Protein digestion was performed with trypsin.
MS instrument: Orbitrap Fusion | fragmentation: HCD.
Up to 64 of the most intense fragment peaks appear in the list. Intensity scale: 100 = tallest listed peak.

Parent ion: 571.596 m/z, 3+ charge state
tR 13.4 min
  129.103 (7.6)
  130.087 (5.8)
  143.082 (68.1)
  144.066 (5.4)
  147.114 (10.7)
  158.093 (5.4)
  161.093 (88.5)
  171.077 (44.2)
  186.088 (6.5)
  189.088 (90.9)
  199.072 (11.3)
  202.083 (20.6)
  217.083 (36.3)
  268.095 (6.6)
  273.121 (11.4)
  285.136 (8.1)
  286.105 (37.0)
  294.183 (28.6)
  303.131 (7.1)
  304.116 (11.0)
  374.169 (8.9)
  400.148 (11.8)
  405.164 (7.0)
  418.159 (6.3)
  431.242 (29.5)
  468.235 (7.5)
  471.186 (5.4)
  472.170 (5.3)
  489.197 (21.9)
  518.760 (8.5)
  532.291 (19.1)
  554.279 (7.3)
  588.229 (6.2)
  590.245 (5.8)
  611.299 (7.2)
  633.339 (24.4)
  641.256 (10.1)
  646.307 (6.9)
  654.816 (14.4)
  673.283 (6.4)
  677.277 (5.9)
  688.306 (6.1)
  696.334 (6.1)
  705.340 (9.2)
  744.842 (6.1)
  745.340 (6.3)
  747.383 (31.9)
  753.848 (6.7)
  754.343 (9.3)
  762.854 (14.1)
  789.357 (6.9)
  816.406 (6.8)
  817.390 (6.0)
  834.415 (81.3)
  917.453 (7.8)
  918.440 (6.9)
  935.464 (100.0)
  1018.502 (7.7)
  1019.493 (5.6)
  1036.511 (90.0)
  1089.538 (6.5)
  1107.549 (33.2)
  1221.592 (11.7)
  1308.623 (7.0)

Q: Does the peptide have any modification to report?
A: None to report.

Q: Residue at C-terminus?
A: Residue: lysine (K).

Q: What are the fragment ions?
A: y1 +K (147.114), y2 +F (294.183), y3 +H (431.242), y4 +T (532.291), y5 +T (633.339), y6 +N (747.383), y7 +S (834.415), y8 +T (935.464), y8^2 (468.235), y9 +T (1036.511), y9^2 (518.760), y10 +A (1107.549), y10^2 (554.279), y11 +N (1221.592), y11^2 (611.299), y12 +S (1308.623), y12^2 (654.816), y13^2 +T (705.340), y14^2 +D (762.854), b2 +ST (189.088), b3 +D (304.116), b4 +T (405.164), b7 +SNA (677.277), y1-H2O (129.103), y1-NH3 (130.087), y7-H2O (816.406), y7-NH3 (817.390), y8-H2O (917.453), y8-NH3 (918.440), y9-H2O (1018.502), y9-NH3 (1019.493), y10-H2O (1089.538), y12-NH3^2 (646.307), y13-H2O^2 (696.334), y14-H2O^2 (753.848), y14-NH3^2 (754.343), b2-H2O (171.077), b3-H2O (286.105), b6-H2O (588.229), a2 (161.093), int. NA-CO (158.093), int. NA (186.088), int. TD-H2O (199.072), int. SN (202.083), int. TD (217.083), int. SNA (273.121), int. HF (285.136), int. TSN (303.131), int. TSNA (374.169), int. DTSN (418.159)

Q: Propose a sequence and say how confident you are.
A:
1. STDTSNATTSNTTHFK [confident, 99%]

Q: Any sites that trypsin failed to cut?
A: None were missed.

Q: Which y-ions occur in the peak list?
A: y1, y2, y3, y4, y5, y6, y7, y8, y9, y10, y11, y12, y13 and y14.

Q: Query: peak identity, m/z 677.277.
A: The peak at m/z 677.277 is b7: the first 7 residues (STDTSNA), charge 1+.

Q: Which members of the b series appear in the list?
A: b2, b3, b4 and b7.